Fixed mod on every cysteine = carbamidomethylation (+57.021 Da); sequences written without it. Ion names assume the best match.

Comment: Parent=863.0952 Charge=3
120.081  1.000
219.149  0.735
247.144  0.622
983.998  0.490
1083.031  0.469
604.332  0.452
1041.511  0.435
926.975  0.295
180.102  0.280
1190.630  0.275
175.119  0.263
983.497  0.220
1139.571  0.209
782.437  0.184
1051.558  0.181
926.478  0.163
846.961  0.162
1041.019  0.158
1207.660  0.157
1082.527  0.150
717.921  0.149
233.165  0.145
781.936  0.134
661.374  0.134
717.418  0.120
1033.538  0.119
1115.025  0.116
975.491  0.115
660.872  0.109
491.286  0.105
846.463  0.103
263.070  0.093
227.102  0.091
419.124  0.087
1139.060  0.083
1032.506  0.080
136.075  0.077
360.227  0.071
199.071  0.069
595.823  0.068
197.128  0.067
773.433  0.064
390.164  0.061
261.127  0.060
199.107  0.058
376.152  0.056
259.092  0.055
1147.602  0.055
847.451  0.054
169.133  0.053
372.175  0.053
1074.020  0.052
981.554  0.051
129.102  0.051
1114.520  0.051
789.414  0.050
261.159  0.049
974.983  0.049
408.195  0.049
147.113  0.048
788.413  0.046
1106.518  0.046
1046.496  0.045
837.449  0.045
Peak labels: F immonium at 120.081 | Y immonium at 136.075 | internal-PE-28 at 199.107 | a2 at 219.149 | internal-PE at 227.102 | internal-FI-28 at 233.165 | b2 at 247.144 | internal-EE at 259.092 | internal-IM(ox) at 261.127 | internal-FI at 261.159 | internal-M(ox)D at 263.070 | b3 at 360.227 | internal-CEE at 419.124 | y8^2+ at 491.286 | y10-17^2+ at 595.823 | y10^2+ at 604.332 | y11^2+ at 660.872 | y11^2+ M+1 at 661.374 | y12^2+ at 717.418 | y12^2+ M+1 at 717.921 | y13-17^2+ at 773.433 | y13^2+ at 781.936 | y13^2+ M+1 at 782.437 | y14-18^2+ at 837.449 | y14^2+ at 846.463 | y14^2+ M+1 at 846.961 | y15^2+ at 926.478 | y15^2+ M+1 at 926.975 | y16-17^2+ at 974.983 | y8 at 981.554 | y16^2+ at 983.497 | y16^2+ M+1 at 983.998 | y17-17^2+ at 1032.506 | y17^2+ at 1041.019 | y18-64^2+ at 1082.527 | y18^2+ at 1114.520 | y18^2+ M+1 at 1115.025 | y10-17 at 1190.630 | y10 at 1207.660
Match: VFIM(ox)DNCEELIPEYLNFIRGV [high]
Modified residues: oxidation on M4
Formula: C117H179N27O35S2
Theoretical neutral mass: 2586.2498 Da
Source protein: Heat shock protein HSP 90-alpha (HSP90AA1, P07900)
Location: 368-388
Organism: Homo sapiens
Residues the ladder does not order: V1-F2, P12-E13, Y14-V21

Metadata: The sample under study is from Homo sapiens. Sample conditions: strain: SW480; material: cells; extract: cytoplasmic fraction; treatment: KP772; method: shotgun LC-MS/MS, Q Exactive. Precursor fragmentation: HCD.